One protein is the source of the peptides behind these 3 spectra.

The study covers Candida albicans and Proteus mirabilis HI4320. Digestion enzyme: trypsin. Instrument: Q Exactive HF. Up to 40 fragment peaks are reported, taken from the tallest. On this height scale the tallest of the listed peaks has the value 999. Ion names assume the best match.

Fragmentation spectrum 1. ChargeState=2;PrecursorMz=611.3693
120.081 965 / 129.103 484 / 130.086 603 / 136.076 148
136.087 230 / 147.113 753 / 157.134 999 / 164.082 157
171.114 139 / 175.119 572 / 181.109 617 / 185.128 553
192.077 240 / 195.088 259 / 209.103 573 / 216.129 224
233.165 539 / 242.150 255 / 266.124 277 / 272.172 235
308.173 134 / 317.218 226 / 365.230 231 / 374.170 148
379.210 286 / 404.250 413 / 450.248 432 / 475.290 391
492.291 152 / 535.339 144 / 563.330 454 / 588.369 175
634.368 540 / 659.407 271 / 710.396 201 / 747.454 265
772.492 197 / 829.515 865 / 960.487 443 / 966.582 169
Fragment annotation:
  157.134 a2
  829.515 y9
  147.113 y1
  181.109 internal AH-CO
  130.086 y1-NH3
  209.103 internal AH
  185.128 b2
  634.368 b7
  129.103 y1-H2O
  563.330 b6
  450.248 b5
  404.250 y4
  475.290 y5
  379.210 internal IAHG
  266.124 internal AHG
  659.407 y7
  747.454 b8
  195.088 internal HG
  242.150 internal GLA
  317.218 y3
  772.492 y8
  588.369 y6
  966.582 y10
  535.339 a6
  171.114 internal GL
  308.173 internal HGL
Peptide matches:
1. AIAHGLAIASGIK (confident, 99%)

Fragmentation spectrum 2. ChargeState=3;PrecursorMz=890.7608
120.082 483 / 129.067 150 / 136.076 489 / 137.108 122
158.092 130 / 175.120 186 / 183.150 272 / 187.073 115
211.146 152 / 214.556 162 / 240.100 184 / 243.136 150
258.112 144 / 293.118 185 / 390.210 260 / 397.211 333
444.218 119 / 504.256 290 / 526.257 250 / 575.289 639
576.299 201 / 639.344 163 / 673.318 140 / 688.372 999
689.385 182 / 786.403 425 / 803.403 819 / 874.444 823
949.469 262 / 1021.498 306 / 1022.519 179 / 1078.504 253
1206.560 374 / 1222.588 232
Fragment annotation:
  688.372 y7
  874.444 y9
  803.403 y8
  575.289 y6
  136.076 immonium Y
  120.082 immonium F
  786.403 b7
  1206.560 b10
  397.211 internal PLGE
  1021.498 y10
  504.256 y5
  183.150 a2
  949.469 b8
  390.210 y4
  1078.504 b9
  1222.588 y12
  175.120 y1
  639.344 b6
  211.146 b2
  243.136 internal IE
  673.318 internal PLGEEF
  158.092 y1-NH3
  187.073 internal GE
Peptide matches:
1. LPLGEEFYEQIESNFADLANTGGR (confident, 99%)

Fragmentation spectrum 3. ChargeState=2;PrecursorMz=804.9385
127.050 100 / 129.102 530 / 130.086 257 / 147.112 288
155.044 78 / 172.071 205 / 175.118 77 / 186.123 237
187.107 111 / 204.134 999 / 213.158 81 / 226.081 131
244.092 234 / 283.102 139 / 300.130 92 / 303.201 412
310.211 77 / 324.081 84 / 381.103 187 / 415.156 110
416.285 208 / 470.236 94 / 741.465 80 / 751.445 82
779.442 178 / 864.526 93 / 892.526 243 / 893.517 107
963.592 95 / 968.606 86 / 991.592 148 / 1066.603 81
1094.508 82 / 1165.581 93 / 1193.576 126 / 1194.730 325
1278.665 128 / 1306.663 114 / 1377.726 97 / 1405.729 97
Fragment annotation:
  204.134 y2
  129.102 y1-H2O
  303.201 y3
  1194.730 y11
  147.112 y1
  130.086 y1-NH3
  186.123 y2-H2O
  244.092 internal QD
  416.285 y4
  172.071 b2
  283.102 b3-NH3
  1193.576 b11
  1306.663 b12
  187.107 y2-NH3
  415.156 b4
  1405.729 b13
  470.236 internal PESR
  300.130 b3
  1094.508 b10
  213.158 internal IV
  155.044 b2-NH3
  310.211 internal PIV
Peptide matches:
1. GNQDPESRPIVLVGK (confident, 99%)

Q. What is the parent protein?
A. Probable cytosol aminopeptidase (pepA, B4F2N1, Proteus mirabilis).

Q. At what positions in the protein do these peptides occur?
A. AIAHGLAIASGIK (173-185), GNQDPESRPIVLVGK (255-269), LPLGEEFYEQIESNFADLANTGGR (419-442).

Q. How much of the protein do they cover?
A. 10% coverage, from 52 of 502 residues.